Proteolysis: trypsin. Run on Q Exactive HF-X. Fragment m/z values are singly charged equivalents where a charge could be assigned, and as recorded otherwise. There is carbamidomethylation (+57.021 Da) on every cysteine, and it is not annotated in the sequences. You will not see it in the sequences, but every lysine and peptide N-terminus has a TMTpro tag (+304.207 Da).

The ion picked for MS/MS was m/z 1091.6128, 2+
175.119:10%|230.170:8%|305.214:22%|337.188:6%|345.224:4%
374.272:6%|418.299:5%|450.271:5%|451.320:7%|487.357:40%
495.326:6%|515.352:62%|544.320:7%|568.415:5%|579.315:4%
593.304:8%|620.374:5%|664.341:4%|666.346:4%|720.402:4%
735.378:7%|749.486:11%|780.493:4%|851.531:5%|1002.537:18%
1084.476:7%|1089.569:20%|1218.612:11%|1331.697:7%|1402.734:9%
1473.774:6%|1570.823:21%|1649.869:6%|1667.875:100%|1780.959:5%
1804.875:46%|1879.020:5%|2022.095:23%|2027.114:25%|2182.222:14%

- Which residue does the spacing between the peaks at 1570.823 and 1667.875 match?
  The match is proline (P): gap 97.052, residue mass 97.053.

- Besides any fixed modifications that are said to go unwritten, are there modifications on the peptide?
  Negative.

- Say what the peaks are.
  1667.875 is y17, 515.352 is b2, 487.357 is a2, 305.214 is whole tag, 1570.823 is y16, 1089.569 is y11, 1002.537 is y10, 2182.222 is p, 1218.612 is y12, 175.119 is y1, 1402.734 is y14, 593.304 is y5, 1331.697 is y13, 735.378 is y7, 1473.774 is y15, 337.188 is int. PPAA, 374.272 is a1, 1649.869 is y17-H2O, 1780.959 is y18, 851.531 is b6, 450.271 is int. PPAAI, 579.315 is int. PPAAIE, 664.341 is y6, 666.346 is y13^2, 780.493 is b5

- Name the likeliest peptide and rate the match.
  {"PLPPAAIESPAVAAPAYSR": 0.99}

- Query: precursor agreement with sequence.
  The calculated m/z comes out at 1091.6132, for an error of -0.4 ppm.

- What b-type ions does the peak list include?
  b2, b5 and b6.

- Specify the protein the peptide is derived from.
  Heat shock protein beta-1 (HSPB1, P04792), residues 57 to 75.

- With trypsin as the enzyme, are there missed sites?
  Zero.